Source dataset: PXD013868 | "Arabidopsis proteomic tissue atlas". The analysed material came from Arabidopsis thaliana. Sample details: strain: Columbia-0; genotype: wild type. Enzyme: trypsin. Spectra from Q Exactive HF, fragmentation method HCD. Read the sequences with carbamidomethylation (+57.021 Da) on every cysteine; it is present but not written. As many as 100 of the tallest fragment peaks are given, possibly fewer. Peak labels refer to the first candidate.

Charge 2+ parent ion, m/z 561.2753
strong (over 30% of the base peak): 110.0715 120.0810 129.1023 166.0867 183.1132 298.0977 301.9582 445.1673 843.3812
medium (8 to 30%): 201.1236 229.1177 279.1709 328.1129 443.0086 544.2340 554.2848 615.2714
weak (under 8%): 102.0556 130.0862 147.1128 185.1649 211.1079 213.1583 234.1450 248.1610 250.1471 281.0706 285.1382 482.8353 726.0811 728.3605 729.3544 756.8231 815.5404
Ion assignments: 166.0867: y1 +F | 279.1709: y2 +I | 298.0977: b2 +CH | 445.1673: b3 +F | 544.2340: b4 +V | 615.2714: b5 +A | 728.3605: b6 +I | 843.3812: b7 +D | 201.1236: int. ID-CO | 229.1177: int. ID | 110.0715: immonium H | 120.0810: immonium F
Candidate: CHFVAIDIF (prob. 99%)
Elemental formula: C53H76N12O13S | Calculated monoisotopic mass: 1120.5376 Da | Explained intensity: 65% | Backbone bonds with an ion: 7 of 8 | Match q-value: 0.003 | Observed mass: 1120.536 Da | Order taken from the database: C1-H2